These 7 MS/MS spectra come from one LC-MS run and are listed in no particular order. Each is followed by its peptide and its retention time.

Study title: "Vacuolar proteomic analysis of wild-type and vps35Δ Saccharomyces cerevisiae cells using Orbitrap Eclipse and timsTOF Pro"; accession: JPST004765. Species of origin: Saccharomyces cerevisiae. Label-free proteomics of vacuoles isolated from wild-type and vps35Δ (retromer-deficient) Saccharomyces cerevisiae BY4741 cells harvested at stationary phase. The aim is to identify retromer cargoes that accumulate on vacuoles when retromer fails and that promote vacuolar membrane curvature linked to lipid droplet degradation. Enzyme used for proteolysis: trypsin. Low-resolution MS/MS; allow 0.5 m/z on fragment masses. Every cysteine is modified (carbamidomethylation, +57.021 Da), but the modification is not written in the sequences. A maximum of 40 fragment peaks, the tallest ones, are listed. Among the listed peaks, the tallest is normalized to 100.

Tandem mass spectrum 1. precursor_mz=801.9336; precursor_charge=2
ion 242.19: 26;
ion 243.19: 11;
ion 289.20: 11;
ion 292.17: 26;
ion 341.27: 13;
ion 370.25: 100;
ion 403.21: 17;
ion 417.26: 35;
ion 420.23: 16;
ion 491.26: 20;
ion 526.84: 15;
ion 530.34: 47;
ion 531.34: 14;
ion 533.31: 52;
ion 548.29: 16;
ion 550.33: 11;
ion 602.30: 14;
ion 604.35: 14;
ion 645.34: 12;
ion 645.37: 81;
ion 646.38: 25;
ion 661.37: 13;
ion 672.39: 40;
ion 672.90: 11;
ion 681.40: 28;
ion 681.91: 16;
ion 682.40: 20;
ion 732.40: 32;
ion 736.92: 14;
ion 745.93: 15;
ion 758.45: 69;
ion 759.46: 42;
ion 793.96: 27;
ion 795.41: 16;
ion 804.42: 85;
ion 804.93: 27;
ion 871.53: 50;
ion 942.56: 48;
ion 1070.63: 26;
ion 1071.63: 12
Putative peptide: IQQYQALIDLQNR 99%
Assigned peaks: 242.19: b2+; 289.20: y2+; 370.25: b3+; 417.26: y3+; 526.84: y9-H2O++; 530.34: y4+; 531.34: y4+ M+1; 533.31: b4+; 645.37: y5+; 646.38: y5+ M+1; 661.37: b5+; 681.40: y11++; 732.40: b6+; 758.45: y6+; 759.46: y6+ M+1; 871.53: y7+; 942.56: y8+; 1070.63: y9+; 1071.63: y9+ M+1
RT (min): 17.6

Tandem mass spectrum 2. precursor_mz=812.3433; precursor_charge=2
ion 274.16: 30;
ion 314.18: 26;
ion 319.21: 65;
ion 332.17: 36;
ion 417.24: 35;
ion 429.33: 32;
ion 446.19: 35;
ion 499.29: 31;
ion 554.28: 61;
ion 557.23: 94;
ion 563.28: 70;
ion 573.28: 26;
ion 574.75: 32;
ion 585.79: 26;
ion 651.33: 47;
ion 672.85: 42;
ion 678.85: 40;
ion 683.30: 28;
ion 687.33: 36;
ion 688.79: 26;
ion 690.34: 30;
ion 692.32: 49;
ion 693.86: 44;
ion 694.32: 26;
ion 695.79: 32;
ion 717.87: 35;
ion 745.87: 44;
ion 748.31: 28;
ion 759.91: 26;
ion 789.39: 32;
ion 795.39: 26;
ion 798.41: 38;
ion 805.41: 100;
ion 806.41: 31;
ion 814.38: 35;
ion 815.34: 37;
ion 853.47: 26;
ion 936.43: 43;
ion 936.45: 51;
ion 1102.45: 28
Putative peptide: EGGSDEIMLEDESGR 99%
Assigned peaks: 319.21: y3+; 446.19: b5+; 557.23: b6-H2O+; 563.28: y5+; 692.32: y6+; 748.31: y14++; 805.41: y7+; 806.41: y7+ M+1; 936.45: y8+
RT (min): 13.3

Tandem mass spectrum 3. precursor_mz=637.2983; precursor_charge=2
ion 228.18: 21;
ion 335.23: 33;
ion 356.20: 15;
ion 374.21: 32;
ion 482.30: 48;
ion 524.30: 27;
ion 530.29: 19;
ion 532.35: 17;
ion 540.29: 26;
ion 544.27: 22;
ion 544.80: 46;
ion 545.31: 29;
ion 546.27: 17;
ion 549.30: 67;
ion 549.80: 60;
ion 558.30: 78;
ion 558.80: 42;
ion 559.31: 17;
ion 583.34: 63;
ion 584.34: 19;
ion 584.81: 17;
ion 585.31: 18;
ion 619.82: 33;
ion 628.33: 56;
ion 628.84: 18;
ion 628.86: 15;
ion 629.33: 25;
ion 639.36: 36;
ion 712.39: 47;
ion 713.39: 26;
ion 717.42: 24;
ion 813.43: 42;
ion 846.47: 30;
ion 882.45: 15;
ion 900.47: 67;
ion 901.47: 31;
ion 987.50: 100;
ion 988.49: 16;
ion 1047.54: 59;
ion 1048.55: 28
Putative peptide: SAQSSTETFTSK 99%
Assigned peaks: 335.23: y3+; 356.20: b4-H2O+; 374.21: b4+; 482.30: y4+; 544.27: b6-H2O+; 545.31: b6-NH3+; 558.30: y10++; 583.34: y5+; 584.34: y5+ M+1; 584.81: y11-H2O++; 628.33: prec-H2O++; 712.39: y6+; 713.39: y6+ M+1; 813.43: y7+; 882.45: y8-H2O+; 900.47: y8+; 901.47: y8+ M+1; 987.50: y9+; 988.49: y9+ M+1
RT (min): 8.1

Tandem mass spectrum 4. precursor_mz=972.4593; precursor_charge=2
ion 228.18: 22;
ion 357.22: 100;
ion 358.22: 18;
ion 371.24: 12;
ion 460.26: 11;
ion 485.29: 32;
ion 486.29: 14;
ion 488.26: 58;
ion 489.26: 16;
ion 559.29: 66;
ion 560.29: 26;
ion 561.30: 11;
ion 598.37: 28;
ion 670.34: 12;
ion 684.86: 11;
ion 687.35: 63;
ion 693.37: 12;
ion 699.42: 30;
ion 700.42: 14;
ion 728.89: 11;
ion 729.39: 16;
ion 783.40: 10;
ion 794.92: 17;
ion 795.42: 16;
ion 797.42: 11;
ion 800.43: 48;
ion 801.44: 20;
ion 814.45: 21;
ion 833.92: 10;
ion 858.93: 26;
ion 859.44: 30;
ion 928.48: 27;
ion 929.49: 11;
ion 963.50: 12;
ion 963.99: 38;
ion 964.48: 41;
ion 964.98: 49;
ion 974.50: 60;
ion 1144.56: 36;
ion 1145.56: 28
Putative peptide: NIEMAQLESNDTINHSK 99%
Assigned peaks: 228.18: b2+; 357.22: b3+; 358.22: b3+ M+1; 371.24: y3+; 460.26: a4+; 485.29: y4+; 486.29: y4+ M+1; 488.26: b4+; 489.26: b4+ M+1; 559.29: b5+; 560.29: b5+ M+1; 598.37: y5+; 670.34: b6-NH3+; 687.35: b6+; 693.37: y12++; 699.42: y6+; 700.42: y6+ M+1; 728.89: y13++; 783.40: b7-NH3+; 797.42: y7-NH3+; 800.43: b7+; 801.44: b7+ M+1; 814.45: y7+; 858.93: y15++; 928.48: y8+; 929.49: b8+; 963.50: prec-H2O++; 1144.56: y10+; 1145.56: y10+ M+1
RT (min): 13.4

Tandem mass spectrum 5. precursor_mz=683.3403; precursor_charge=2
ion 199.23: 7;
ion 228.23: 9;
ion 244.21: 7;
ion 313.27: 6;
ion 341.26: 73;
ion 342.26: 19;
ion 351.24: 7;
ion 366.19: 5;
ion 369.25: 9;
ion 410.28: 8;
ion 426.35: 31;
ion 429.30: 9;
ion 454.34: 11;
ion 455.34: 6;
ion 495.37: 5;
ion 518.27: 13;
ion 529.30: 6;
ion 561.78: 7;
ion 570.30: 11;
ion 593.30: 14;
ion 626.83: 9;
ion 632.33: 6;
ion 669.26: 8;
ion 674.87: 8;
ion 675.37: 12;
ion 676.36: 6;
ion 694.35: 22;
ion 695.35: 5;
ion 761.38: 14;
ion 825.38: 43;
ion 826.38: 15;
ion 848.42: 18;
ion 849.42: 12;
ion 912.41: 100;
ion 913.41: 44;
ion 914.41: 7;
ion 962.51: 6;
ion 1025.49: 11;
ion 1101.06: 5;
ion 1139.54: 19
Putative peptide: LLNISMTM(ox)DSPK 99%
Assigned peaks: 199.23: a2+; 244.21: y2+; 341.26: b3+; 426.35: a4+; 429.30: y4-NH3+; 454.34: b4+; 570.30: y10++; 593.30: y5+; 626.83: y11++; 694.35: y6+; 695.35: y6+ M+1; 825.38: y7+; 826.38: y7+ M+1; 912.41: y8+; 913.41: y8+ M+1; 1025.49: y9+; 1139.54: y10+
RT (min): 16.3

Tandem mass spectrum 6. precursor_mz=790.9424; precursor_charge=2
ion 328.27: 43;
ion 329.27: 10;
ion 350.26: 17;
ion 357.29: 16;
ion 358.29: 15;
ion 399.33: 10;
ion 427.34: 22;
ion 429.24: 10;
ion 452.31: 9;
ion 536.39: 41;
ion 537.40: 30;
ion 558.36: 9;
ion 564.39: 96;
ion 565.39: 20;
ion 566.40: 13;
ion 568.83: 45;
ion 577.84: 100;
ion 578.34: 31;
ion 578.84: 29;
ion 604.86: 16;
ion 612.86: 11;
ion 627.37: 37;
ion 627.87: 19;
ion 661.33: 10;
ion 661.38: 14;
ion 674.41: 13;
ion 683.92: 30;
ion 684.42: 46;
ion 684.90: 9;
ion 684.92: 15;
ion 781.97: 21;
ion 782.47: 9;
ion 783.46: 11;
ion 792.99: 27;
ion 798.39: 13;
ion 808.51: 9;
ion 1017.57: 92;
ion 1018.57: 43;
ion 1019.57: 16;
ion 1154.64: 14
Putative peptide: TLLVHPFTNSNPLK 99%
Assigned peaks: 328.27: b3+; 357.29: y3+; 399.33: a4+; 427.34: b4+; 536.39: a5+; 558.36: y5+; 564.39: b5+; 565.39: b5+ M+1; 577.84: y10++; 612.86: b11++; 627.37: y11++; 661.38: b6+; 683.92: y12++; 781.97: prec-H2O++; 808.51: b7+; 1017.57: y9+; 1018.57: y9+ M+1; 1154.64: y10+
RT (min): 17.2

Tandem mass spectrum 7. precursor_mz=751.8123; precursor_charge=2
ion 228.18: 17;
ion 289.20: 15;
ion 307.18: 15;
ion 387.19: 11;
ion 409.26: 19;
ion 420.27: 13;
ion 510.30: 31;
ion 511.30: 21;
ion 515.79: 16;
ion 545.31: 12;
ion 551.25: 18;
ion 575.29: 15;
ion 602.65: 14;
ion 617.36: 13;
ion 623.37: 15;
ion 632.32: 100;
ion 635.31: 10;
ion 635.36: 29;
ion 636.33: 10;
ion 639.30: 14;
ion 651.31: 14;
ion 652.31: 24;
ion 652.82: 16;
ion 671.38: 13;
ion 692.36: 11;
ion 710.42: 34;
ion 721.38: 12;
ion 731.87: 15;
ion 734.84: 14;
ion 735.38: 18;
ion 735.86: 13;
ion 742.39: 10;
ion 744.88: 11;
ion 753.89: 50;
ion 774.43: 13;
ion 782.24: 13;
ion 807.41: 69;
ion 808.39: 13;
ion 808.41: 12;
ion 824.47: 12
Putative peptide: SNCDSDNSITFSR 99%
Assigned peaks: 409.26: y3+; 510.30: y4+; 623.37: y5+; 651.31: y11++ or a6+; 692.36: y6-H2O+; 710.42: y6+; 807.41: y7-NH3+; 808.39: y7-NH3+ M+1; 824.47: y7+
RT (min): 11.2